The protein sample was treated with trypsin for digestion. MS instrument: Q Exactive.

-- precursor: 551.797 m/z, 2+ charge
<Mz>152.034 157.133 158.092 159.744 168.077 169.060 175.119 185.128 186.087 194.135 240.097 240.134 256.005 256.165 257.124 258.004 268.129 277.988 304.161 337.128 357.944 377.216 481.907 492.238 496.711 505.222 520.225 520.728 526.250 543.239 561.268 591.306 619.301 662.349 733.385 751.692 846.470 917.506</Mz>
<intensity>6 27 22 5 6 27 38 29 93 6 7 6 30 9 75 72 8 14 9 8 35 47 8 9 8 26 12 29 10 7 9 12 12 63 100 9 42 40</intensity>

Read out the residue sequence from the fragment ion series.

Neutral mass 1101.579 Da (precursor m/z 551.797, 2+).

y ions read from the C-terminal end; the starting point is water plus a proton (19.018):
y1 175.119: +156.101 = R
y3 377.216: +202.097 = a mass that would fit A + M, or T + T
y4 492.238: +115.022 = D
y5 591.306: +99.068 = V
y6 662.349: +71.043 = A
y7 733.385: +71.036 = A
y8 846.470: +113.085 = L/I
y9 917.506: +71.036 = A
Intact peptide (MH+) less the final y ion: 185.08 = a mass that would fit A + N, or G + Q

Here is the b series, read from the N-terminus and starting from a proton (1.007):
b2 186.087: +185.080 = a mass that would fit A + N, or G + Q
b3 257.124: +71.037 = A

Combined: (185.080 Da)ALAAVD(202.097 Da)R. These steps give only the mass of each gap. I and L are not distinguished.

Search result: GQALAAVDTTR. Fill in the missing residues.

- GQ: calculated 185.080, observed 185.080
- TT: calculated 202.095, observed 202.097
Calculated mass 1101.578 Da; observed 1101.579 Da.

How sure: 99%
Fragment annotation:
y7: 733.385
b2: 186.087
b3: 257.124
y6: 662.349
y3: 377.216
y8: 846.470
y9: 917.506
y1: 175.119
AL internal: 185.128
b2-NH3: 169.060
AL-CO internal: 157.133
a2: 158.092
y5: 591.306
y4: 492.238
ALA internal: 256.165
b3-NH3: 240.097
b2-H2O: 168.077